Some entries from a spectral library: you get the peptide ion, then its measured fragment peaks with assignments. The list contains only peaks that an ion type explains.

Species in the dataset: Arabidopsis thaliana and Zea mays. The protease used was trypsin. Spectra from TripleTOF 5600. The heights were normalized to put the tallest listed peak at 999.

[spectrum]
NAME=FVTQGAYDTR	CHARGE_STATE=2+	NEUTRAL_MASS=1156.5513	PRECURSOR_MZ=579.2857
n|m/z|Int.|Ion
1|120.083|365|immonium F
2|219.150|626|a2
3|247.151|202|b2
4|276.174|999|y2
5|348.193|82|b3
6|358.178|55|int. TQGA
7|391.204|110|y3
8|554.262|165|y4
9|625.299|172|y5
10|665.285|110|y6-NH3
11|682.305|456|y6
12|792.363|117|y7-H2O
13|793.355|165|y7-NH3
14|810.382|577|y7
15|893.424|138|y8-H2O
16|911.411|878|y8
17|1010.509|110|y9
Estimated probability: 99%